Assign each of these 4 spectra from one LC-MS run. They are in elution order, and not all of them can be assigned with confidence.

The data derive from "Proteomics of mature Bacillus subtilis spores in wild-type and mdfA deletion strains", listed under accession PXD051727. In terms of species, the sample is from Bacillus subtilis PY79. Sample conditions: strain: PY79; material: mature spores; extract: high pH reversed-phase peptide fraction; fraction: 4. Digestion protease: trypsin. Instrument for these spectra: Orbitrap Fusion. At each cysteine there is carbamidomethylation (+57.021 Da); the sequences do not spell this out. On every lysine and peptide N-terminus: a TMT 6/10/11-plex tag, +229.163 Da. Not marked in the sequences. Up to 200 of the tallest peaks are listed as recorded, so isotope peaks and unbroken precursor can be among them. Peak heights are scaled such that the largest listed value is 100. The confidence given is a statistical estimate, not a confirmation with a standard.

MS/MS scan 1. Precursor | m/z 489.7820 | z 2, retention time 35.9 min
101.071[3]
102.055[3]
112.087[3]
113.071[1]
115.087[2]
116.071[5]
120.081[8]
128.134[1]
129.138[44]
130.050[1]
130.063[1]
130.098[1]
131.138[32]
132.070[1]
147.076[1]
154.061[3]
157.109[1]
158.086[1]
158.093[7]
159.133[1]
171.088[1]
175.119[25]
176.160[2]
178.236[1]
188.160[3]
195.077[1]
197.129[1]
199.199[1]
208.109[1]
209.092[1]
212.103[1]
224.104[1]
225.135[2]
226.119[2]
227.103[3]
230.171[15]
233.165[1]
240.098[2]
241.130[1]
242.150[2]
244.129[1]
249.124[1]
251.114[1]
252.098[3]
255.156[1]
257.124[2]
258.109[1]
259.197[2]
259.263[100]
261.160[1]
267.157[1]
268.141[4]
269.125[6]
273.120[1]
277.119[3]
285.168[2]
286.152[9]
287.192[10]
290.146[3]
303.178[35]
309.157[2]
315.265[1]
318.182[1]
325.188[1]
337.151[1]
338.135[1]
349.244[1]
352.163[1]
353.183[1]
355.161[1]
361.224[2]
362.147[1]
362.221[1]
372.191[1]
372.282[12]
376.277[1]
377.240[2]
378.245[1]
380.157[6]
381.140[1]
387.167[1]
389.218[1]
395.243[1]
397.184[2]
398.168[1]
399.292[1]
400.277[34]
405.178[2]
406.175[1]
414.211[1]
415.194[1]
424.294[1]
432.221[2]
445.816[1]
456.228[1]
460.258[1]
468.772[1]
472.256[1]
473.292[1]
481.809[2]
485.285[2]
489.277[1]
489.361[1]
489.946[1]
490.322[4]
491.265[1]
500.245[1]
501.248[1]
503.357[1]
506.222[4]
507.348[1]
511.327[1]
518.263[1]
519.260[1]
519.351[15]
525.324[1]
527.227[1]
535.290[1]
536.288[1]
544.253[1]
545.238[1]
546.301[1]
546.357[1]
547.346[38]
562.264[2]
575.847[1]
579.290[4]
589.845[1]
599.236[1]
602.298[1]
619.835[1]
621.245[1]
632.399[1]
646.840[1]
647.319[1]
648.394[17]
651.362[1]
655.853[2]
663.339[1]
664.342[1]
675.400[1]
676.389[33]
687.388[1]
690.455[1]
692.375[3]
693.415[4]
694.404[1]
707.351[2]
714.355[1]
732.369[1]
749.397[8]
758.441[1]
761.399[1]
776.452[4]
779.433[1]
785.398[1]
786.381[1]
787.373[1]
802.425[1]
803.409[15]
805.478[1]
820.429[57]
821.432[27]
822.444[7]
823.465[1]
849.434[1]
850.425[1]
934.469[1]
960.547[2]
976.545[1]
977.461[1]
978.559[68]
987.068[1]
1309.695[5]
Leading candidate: GLLM[Dioxidation]GAR, good
Matched intensity: 45%
Bonds covered: 4 of 6
Protein: Protein YloV (yloV, O34751)
Peak identities: 112.09 imm. R-NH3, 128.13 reporter ion, 129.14 reporter ion, 131.14 reporter ion, 157.11 y1-H2O, 158.09 y1-NH3, 175.12 y1, 230.17 cleaved tag, 259.20 a1, 285.17 y3-H2O, 286.15 y3-NH3, 287.19 b1, 290.15 y5 2+, 303.18 y3, 372.28 a2, 400.28 b2, 405.18 internal LM[Dioxidation]GA, 562.26 y5-NH3, 579.29 y5, 648.39 a4, 676.39 b4, 692.38 y6, 978.56 precursor

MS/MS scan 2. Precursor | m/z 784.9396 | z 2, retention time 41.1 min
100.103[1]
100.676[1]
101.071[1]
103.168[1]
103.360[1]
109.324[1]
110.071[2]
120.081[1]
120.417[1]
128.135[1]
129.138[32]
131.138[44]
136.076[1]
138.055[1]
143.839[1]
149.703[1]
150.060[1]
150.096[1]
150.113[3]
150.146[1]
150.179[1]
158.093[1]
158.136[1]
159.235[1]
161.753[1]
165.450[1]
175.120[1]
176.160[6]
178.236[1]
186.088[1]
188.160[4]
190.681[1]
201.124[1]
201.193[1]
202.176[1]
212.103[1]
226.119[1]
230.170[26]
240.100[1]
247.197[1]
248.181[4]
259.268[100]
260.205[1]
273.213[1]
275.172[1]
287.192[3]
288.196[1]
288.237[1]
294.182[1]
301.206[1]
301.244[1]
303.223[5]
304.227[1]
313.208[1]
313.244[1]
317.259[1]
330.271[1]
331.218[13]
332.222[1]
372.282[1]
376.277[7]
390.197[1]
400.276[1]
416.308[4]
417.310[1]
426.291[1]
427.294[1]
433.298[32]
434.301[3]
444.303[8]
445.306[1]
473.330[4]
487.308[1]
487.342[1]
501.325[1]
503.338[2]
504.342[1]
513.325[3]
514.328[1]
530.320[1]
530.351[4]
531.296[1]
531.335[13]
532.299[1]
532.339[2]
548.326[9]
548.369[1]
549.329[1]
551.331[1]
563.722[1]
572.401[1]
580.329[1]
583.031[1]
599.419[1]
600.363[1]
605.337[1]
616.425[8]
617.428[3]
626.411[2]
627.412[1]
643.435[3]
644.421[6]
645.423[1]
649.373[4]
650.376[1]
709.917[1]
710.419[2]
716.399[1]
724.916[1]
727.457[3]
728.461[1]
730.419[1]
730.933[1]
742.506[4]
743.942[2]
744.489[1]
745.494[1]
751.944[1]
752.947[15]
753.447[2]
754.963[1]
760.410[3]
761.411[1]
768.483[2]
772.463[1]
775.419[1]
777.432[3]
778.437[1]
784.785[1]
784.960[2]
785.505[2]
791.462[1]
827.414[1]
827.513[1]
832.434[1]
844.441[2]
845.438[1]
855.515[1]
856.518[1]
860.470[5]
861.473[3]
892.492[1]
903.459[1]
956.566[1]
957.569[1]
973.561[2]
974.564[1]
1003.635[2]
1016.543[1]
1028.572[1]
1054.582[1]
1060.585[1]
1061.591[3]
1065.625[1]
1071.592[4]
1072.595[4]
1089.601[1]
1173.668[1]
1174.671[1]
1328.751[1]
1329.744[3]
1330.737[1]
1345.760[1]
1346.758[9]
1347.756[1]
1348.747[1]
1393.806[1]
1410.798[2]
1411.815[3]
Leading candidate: TISIM[Oxidation]QTN[Deamidated]GK via the M+1 peak, good
Matched intensity: 54%
Bonds covered: 9 of 9
Protein: Iron(3+)-hydroxamate-binding protein FhuD (fhuD, P37580)
Peak identities: 101.07 imm. Q, 128.14 reporter ion, 129.14 reporter ion, 131.14 reporter ion, 230.17 cleaved tag, 303.22 a1, 304.23 a1 iso1, 331.22 b1, 332.22 b1 iso1, 376.28 y1, 416.31 a2, 417.31 a2 iso1, 426.29 b2-H2O, 427.29 b2-H2O iso1, 433.30 y2, 434.30 y2 iso1, 444.30 b2, 445.31 b2 iso1, 503.34 a3, 504.34 a3 iso1, 513.33 b3-H2O, 514.33 b3-H2O iso1, 531.30 y3-NH3, 531.34 b3, 532.30 y3-NH3 iso1, 532.34 b3 iso1, 548.33 y3, 549.33 y3 iso1, 616.43 a4, 617.43 a4 iso1, 626.41 b4-H2O, 627.41 b4-H2O iso1, 644.42 b4, 645.42 b4 iso1, 649.37 y4, 650.38 y4 iso1, 727.46 b5-CH4SO, 728.46 b5-CH4SO iso1, 760.41 y5-NH3, 761.41 y5-NH3 iso1, 777.43 y5, 778.44 y5 iso1, 791.46 b5, 855.52 b6-CH4SO, 856.52 b6-CH4SO iso1, 860.47 y6-CH4SO, 861.47 y6-CH4SO iso1, 956.57 b7-CH4SO, 957.57 b7-CH4SO iso1, 1060.59 y8-CH4SO, 1061.59 y8-CH4SO iso1, 1071.59 b8-CH4SO, 1072.60 b8-CH4SO iso1, 1173.67 y9-CH4SO, 1174.67 y9-CH4SO iso1

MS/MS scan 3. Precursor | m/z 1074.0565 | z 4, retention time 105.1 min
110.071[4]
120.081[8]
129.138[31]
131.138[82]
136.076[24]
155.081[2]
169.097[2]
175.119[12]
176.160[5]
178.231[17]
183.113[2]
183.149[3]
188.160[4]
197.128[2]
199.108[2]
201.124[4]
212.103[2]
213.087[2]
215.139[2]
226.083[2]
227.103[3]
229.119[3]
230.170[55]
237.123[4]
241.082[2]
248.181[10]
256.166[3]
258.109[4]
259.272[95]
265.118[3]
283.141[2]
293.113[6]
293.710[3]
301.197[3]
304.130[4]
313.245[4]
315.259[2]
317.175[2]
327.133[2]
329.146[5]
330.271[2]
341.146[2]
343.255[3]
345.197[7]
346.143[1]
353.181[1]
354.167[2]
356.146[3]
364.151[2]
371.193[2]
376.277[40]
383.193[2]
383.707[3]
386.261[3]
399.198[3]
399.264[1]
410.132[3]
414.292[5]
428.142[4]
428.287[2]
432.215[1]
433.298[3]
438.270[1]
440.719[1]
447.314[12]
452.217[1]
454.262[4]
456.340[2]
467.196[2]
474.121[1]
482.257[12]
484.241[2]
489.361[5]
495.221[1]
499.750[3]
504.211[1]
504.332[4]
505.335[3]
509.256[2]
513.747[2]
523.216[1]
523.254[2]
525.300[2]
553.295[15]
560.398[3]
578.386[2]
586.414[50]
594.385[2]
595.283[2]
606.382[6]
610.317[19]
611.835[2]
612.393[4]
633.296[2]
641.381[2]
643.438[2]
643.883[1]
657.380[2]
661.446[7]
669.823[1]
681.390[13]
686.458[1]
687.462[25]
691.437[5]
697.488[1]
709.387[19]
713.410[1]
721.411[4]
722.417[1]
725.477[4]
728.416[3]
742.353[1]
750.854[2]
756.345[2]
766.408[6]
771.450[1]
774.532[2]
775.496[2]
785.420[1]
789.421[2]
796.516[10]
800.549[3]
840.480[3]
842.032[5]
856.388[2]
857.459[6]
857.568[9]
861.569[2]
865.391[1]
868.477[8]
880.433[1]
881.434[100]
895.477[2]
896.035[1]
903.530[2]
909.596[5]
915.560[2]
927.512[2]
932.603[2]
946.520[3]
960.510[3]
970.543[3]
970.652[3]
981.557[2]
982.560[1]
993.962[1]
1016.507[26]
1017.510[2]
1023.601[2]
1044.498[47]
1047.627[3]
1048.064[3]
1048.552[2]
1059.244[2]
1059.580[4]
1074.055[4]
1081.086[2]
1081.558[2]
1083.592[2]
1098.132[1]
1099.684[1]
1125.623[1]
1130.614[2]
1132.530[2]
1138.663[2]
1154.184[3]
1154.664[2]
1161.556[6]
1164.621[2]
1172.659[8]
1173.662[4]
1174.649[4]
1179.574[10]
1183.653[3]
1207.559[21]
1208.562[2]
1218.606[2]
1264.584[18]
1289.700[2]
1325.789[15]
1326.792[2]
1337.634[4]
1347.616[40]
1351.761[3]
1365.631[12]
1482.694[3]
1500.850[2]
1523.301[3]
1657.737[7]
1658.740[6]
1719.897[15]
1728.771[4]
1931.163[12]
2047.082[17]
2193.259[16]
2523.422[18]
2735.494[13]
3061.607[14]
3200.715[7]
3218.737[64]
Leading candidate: DHAGVGDYYGTYEAQELFDTFKPEELGITPLK via the M+2 peak, good; DHAGVGDYYGTYEAQ[Deamidated]ELFDTFKPEELGITPLK via the M+1 peak, speculative
Matched intensity: 58%
Bonds covered: 26 of 31
Protein: Sulfate adenylyltransferase (sat, O34764)
Peak identities (top candidate): 110.07 imm. H, 120.08 imm. F, 129.14 reporter ion, 131.14 reporter ion, 136.08 imm. Y, 197.13 internal IT-H2O, 199.11 internal TP, 215.14 internal IT, 227.10 internal PE, 230.17 cleaved tag, 237.12 internal TY-CO, 258.11 internal QE, 265.12 internal TY, 293.11 internal YE, 293.71 y3 2+, 327.13 internal YY, 329.15 internal EAQ, 345.20 b1, 346.14 internal YEA-H2O, 353.18 internal QEL-H2O, 356.15 internal PEE, 364.15 internal YEA, 371.19 internal QEL, 376.28 y1, 383.71 b6 2+, 432.22 b7-H2O 2+, 454.26 a2, 482.26 b2, 489.36 y2, 505.34 internal FK, 513.75 b8-H2O 2+, 525.30 a3, 553.30 b3, 586.41 y3, 595.28 b9-H2O 2+, 606.38 internal TFK, 610.32 b4, 681.39 a5, 687.46 y4, 709.39 b5, 713.41 internal KPEE, 721.41 internal DTFK, 722.42 internal DTFK iso1, 766.41 b6, 800.55 y5, 842.03 y11 2+, 857.57 y6, 881.43 b7, 915.56 y12 2+, 970.65 y7, 1016.51 a8, 1017.51 a8 iso1, 1023.60 y14 2+, 1044.50 b8, 1207.56 b9, 1208.56 b9 iso1, 1264.58 b10, 1325.79 y10, 1326.79 y10 iso1, 1337.63 a11, 1347.62 b11-H2O, 1365.63 b11, 1657.74 b13, 1658.74 b13 iso1, 1728.77 b14, 1931.16 y13, 2193.26 y15

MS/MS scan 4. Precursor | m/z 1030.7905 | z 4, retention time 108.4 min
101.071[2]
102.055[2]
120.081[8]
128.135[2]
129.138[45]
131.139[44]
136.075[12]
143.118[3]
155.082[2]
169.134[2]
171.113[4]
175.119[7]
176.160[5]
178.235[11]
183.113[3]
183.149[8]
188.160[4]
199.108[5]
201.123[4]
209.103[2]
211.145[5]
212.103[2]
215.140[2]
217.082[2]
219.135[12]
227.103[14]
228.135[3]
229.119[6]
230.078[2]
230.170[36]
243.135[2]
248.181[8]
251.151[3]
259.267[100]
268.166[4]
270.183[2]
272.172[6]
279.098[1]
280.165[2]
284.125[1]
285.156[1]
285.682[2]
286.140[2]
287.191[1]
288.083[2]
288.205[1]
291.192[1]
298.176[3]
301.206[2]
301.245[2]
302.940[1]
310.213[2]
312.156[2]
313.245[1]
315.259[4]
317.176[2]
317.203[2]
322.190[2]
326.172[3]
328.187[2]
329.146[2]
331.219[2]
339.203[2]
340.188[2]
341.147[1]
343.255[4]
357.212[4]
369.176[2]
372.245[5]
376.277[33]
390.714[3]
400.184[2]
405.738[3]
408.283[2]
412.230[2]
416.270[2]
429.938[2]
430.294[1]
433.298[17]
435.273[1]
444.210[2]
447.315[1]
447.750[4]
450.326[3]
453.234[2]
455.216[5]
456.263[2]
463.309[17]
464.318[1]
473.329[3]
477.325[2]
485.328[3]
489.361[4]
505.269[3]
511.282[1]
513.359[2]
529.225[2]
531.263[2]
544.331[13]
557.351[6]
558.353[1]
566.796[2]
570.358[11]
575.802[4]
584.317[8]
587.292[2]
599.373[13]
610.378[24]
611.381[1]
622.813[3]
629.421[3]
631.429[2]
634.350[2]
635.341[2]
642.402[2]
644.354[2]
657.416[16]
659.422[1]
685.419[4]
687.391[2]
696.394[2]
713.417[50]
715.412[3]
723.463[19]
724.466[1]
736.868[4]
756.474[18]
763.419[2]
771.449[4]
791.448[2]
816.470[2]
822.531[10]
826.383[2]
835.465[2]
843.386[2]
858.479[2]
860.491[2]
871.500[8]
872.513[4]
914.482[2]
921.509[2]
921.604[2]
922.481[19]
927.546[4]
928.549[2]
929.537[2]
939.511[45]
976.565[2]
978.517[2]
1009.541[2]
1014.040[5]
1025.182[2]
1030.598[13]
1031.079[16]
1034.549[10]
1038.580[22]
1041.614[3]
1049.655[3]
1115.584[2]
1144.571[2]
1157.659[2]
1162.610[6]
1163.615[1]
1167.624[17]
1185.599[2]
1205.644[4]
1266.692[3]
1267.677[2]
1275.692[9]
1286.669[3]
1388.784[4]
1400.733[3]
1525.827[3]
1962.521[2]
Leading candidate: AALNNPEVEVVAVNDLTDAN[Deamidated]MLAHLLQYDSVHGK, fair; AALNNPEVEVVAVN[Deamidated]DLTDANMLAHLLQYDSVHGK, speculative
Protein: Glyceraldehyde-3-phosphate dehydrogenase 1 (gapA, P09124)
Peak identities (top candidate): 101.07 imm. Q, 102.06 imm. E, 128.14 reporter ion, 129.14 reporter ion, 131.14 reporter ion, 136.08 imm. Y, 230.17 cleaved tag, 270.18 internal VVA, 285.16 internal AVN, 285.68 y3 2+, 301.21 b1, 322.19 internal LAH, 326.17 internal PEV, 328.19 internal VEV, 329.15 internal VND, 341.15 internal NPE, 372.25 b2, 376.28 y1, 400.18 internal AVND, 416.27 y2-NH3, 433.30 y2, 435.27 internal LAHL, 444.21 internal NDLT, 455.22 internal PEVE, 485.33 b3, 570.36 y3, 599.37 b4, 685.42 a5, 696.39 b5-NH3, 713.42 b5, 763.42 y11 2+, 921.51 b7-H2O, 922.48 b7-NH3, 939.51 b7, 978.52 y15 2+, 1014.04 y16 2+, 1034.55 y7, 1038.58 b8, 1162.61 y8, 1163.62 y8 iso1, 1167.62 b9, 1266.69 b10, 1275.69 y9, 1388.78 y10, 1525.83 y11